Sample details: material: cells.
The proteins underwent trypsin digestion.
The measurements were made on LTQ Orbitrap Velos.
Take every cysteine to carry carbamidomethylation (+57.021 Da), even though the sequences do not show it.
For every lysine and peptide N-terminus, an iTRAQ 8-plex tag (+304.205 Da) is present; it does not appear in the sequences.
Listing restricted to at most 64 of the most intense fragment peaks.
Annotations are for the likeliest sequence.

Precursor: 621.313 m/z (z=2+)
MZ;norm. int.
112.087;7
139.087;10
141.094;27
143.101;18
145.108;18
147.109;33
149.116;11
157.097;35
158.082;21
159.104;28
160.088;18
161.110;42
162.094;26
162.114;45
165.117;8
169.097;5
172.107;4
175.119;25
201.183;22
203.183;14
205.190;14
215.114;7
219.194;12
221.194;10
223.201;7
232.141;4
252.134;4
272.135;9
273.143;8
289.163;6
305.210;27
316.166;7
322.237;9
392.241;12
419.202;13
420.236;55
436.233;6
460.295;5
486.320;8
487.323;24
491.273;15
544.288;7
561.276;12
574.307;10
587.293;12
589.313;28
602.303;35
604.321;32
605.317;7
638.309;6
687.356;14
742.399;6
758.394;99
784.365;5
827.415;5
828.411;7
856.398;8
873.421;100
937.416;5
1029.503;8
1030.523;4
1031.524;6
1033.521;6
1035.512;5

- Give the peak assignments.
  112.087 imm R-NH3 | 175.119 y1 | 215.114 y2-NH3 | 232.141 y2 | 272.135 y3-NH3 | 289.163 y3 | 392.241 a1 | 419.202 y4-NH3 | 420.236 b1 | 436.233 y4 | 491.273 b2 | 587.293 y6-NH3 | 589.313 p-CH4SO²⁺ | 604.321 y6 | 638.309 b3 | 687.356 y7-CH4SO | 742.399 b5-CH4SO | 758.394 y8-CH4SO

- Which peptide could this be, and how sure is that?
  N[+0.9840]AM[+15.9949]PAFGGR
Confidence in the match: 99%